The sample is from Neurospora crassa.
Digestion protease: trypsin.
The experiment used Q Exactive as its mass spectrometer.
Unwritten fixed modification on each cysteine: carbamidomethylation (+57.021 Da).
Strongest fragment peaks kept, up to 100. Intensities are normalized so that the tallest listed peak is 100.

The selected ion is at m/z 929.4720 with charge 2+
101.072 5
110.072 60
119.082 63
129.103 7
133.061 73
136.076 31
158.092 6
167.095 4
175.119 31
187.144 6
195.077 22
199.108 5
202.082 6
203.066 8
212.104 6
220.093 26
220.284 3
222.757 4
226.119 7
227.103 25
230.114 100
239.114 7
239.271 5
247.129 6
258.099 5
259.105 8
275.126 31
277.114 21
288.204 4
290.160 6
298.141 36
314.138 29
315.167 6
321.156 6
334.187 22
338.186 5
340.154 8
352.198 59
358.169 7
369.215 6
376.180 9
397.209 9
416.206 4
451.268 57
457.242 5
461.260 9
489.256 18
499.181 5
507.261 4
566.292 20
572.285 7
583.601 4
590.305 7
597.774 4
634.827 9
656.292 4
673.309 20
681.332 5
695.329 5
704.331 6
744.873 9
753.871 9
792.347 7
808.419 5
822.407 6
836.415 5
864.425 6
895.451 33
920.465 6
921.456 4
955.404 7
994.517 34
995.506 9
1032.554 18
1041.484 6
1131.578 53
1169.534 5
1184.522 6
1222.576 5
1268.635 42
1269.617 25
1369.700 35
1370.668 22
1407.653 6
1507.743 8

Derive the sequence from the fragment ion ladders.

The neutral mass calculated from the precursor m/z 929.4720 and charge 2+ is 1856.929 Da.

y ladder from the C-terminus, baseline water + proton = 19.018:
y1 175.119: +156.101 = R
y2 338.186: +163.067 = Y
y3 451.268: +113.082 = L/I
y4 566.292: +115.024 = D
y5 695.329: +129.037 = E
y6 808.419: +113.090 = L/I
y7 895.451: +87.032 = S
y8 994.517: +99.066 = V
y9 1131.578: +137.061 = H
y10 1268.635: +137.057 = H
y11 1369.700: +101.065 = T
The last y ion falls 488.24 short of MH+, which corresponds to a stretch of undetermined residues

b series read N-terminus first; origin at a proton (1.007):
b(n) 352.198: +351.191 = a stretch of undetermined residues
b(n) 489.256: +137.058 = H
b(n) 590.305: +101.049 = T
b(n) 864.425: +274.120 = tentatively H + H

Reading, N- to C-terminus: <gap 351.191>HTHHVSLEDLYR (unresolved stretches are given as masses). Any L could be I.

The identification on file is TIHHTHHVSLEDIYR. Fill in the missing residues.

The gap of 351.191 is TIH, calculated 351.191.
The whole peptide comes to 1856.928 Da, against 1856.929 measured.

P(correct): 0.99
Matched peaks: 110.072 -> Imm-H, 136.076 -> Imm-Y, 158.092 -> y_1-NH3, 175.119 -> y_1, 187.144 -> a_2, 239.114 -> internal-HT, 247.129 -> internal-HH-CO, 275.126 -> internal-HH, 321.156 -> y_2-NH3, 334.187 -> b_3-H2O, 338.186 -> y_2, 352.198 -> b_3, 451.268 -> y_3, 461.260 -> a_4, 489.256 -> b_4, 566.292 -> y_4, 572.285 -> b_5-H2O, 590.305 -> b_5, 634.827 -> y_10++, 695.329 -> y_5, 704.331 -> b_12++, 744.873 -> y_12-H2O++, 753.871 -> y_12++, 808.419 -> y_6, 822.407 -> y_13++, 864.425 -> b_7, 895.451 -> y_7, 920.465 -> p-H2O++, 994.517 -> y_8, 1131.578 -> y_9, 1268.635 -> y_10, 1369.700 -> y_11, 1407.653 -> b_12